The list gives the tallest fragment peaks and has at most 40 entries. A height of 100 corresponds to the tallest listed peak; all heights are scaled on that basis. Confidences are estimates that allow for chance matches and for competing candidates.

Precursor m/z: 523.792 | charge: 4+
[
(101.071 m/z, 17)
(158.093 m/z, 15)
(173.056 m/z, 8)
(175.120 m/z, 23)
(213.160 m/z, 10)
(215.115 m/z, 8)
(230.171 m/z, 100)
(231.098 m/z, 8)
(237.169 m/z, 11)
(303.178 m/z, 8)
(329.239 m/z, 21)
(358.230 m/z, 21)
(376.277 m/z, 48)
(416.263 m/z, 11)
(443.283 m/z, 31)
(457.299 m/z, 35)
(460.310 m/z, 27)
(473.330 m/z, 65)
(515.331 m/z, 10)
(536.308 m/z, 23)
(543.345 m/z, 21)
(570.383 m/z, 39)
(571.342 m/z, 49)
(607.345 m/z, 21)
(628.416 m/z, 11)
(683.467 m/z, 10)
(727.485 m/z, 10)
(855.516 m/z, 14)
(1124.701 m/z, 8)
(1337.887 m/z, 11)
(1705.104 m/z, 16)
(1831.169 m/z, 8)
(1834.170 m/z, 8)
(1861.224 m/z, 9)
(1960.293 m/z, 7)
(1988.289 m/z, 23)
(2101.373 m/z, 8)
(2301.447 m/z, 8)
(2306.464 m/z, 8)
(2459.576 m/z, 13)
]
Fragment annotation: {"y1 +K(tmt)": 376.277, "y2 +C(cam)": 536.308, "y3 +A": 607.345, "b1 +(tmt)-V": 329.239, "b2 +N": 443.283, "b3 +Q": 571.342, "a3": 543.345, "Q immonium": 101.071, "cleaved tag": 230.171}
Candidate peptides: {"(tmt)-VNQIGSVTESLQAC(cam)K(tmt)": "55%", "(tmt)-VNQIGSVTESIQAC(cam)K(tmt)": "35%"}
The sequence fits with Ile and with Leu.

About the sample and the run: The biological source of the sample is Homo sapiens. Experimental condition: strain: iPSC line with NKX2-1 GFP and SFTPC tdTomato reporters; material: iPSC-derived alveolar epithelial type 2 cells; genotype: doxycycline-inducible KRAS G12D in AAVS1; extract: whole proteome; tmt mix: doxycycline vs vehicle. The protease here was trypsin. The instrument used was Q Exactive HF-X. The peak lists were processed by MaxQuant, which moves fragments of known charge to their 1+ m/z.